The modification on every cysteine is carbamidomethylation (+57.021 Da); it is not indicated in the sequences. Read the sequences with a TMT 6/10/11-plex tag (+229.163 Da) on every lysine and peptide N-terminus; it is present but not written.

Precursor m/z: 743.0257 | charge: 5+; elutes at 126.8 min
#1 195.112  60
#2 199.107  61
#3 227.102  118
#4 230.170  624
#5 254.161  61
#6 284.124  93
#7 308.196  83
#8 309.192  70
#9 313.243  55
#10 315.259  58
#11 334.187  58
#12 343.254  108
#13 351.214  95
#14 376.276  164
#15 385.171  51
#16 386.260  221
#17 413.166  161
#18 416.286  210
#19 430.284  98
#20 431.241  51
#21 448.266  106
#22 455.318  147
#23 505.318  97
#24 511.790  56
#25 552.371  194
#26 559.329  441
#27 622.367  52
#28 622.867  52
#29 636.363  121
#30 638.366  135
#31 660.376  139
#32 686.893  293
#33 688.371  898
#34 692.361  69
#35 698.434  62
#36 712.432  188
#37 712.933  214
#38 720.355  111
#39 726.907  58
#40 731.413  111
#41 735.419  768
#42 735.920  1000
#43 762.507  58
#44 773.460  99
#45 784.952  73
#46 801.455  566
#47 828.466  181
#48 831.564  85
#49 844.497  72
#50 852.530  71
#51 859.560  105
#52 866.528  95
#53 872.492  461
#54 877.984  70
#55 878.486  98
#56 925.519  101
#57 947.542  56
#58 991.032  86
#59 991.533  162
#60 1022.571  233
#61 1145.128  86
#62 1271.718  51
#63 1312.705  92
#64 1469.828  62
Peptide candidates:
  LTDELAPPKPPLPEGEVPPPRPPPPEEK - 0.99
Mods: only the fixed ones
Elemental formula: C163[13C]12H279N36[15N]3O48
Mass error: +0.5 ppm
Intensity explained: 83%
Backbone bonds with an ion: 18 of 27
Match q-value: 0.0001
Measured neutral mass: 3710.092 Da
Residues the ladder does not order: T2-D3, P7-K9, P10-L12, P13-E14, G15-E16, P20-R21, P25-E26
Peak annotations:
#1 195.112  60 [int PP]
#2 199.107  61 [int PE-CO]
#3 227.102  118 [int PE]
#4 230.170  624 [whole tag]
#5 254.161  61 [int PR]
#6 284.124  93 [int PEG]
#7 308.196  83 [int PPL]
#8 309.192  70 [?]
#9 313.243  55 [?]
#10 315.259  58 [a1+]
#11 334.187  58 [?]
#12 343.254  108 [b1+]
#13 351.214  95 [int PPR]
#14 376.276  164 [y1+]
#15 385.171  51 [?]
#16 386.260  221 [?]
#17 413.166  161 [int PEGE]
#18 416.286  210 [?]
#19 430.284  98 [?]
#20 431.241  51 [?]
#21 448.266  106 [int PPPR]
#22 455.318  147 [int PK]
#23 505.318  97 [y2+]
#24 511.790  56 [y7++]
#25 552.371  194 [int PPK]
#26 559.329  441 [b3+]
#27 622.367  52 [?]
#28 622.867  52 [?]
#29 636.363  121 [?]
#30 638.366  135 [y9++]
#31 660.376  139 [a4+]
#32 686.893  293 [y10++]
#33 688.371  898 [b4+]
#34 692.361  69 [?]
#35 698.434  62 [?]
#36 712.432  188 [b9++]
#37 712.933  214 [b9++ M+1]
#38 720.355  111 [?]
#39 726.907  58 [y11-NH3++]
#40 731.413  111 [y4+]
#41 735.419  768 [y11++]
#42 735.920  1000 [y11++ M+1]
#43 762.507  58 [int PKPPL]
#44 773.460  99 [a5+]
#45 784.952  73 [y12++]
#46 801.455  566 [b5+]
#47 828.466  181 [y5+]
#48 831.564  85 [?]
#49 844.497  72 [a6+]
#50 852.530  71 [?]
#51 859.560  105 [int PPKPPL]
#52 866.528  95 [?]
#53 872.492  461 [b6+]
#54 877.984  70 [y14++]
#55 878.486  98 [y14++ M+1]
#56 925.519  101 [y6+]
#57 947.542  56 [?]
#58 991.032  86 [y16++]
#59 991.533  162 [y16++ M+1]
#60 1022.571  233 [y7+]
#61 1145.128  86 [?]
#62 1271.718  51 [?]
#63 1312.705  92 [?]
#64 1469.828  62 [y11+]

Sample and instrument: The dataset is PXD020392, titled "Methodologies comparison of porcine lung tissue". Sample organism: Sus scrofa domesticus. Sample details: material: lung tissue; tmt mix: control and hydrogen sulfide inhalation lung samples; fraction: fraction 4. Proteins were digested with trypsin. Instrument used: Orbitrap Fusion Lumos. Fragmentation used: HCD.